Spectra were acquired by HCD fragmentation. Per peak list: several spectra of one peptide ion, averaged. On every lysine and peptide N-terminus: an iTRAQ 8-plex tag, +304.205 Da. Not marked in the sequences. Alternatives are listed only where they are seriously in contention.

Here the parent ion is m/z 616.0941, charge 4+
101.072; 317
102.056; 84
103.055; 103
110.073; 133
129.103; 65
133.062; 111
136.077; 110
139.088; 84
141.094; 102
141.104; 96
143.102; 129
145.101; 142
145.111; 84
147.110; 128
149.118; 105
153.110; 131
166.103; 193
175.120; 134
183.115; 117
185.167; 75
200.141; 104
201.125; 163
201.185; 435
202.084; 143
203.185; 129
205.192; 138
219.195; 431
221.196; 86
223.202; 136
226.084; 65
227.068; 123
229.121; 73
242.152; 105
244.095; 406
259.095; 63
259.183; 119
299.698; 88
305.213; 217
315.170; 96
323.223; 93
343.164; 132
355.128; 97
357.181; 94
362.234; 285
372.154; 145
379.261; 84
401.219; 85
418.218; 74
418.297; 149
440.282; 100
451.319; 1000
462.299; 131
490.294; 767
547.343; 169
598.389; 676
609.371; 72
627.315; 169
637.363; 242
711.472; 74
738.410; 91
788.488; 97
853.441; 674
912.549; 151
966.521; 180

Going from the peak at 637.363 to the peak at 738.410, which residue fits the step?
A gap of 101.047 fits threonine (T), residue mass 101.048.

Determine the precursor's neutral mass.
Subtract 1.00728 from the m/z and multiply the result by 4: 2460.347 Da.

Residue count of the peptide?
Length: 16 residues.

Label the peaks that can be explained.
[(101.072, "immonium Q"), (299.698, "y2^2"), (305.213, "tag ion"), (315.170, "int(ISN)"), (343.164, "int(DQV)"), (357.181, "int(DLQ)"), (362.234, "b1"), (372.154, "int(QDQ)"), (451.319, "y1"), (462.299, "a2"), (490.294, "b2"), (598.389, "y2"), (609.371, "a3"), (637.363, "b3"), (711.472, "y3"), (738.410, "b4"), (853.441, "b5"), (912.549, "y5"), (966.521, "b6")]

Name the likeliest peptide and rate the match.
GQFTDLQDQVISNLFK (confidence 0.99)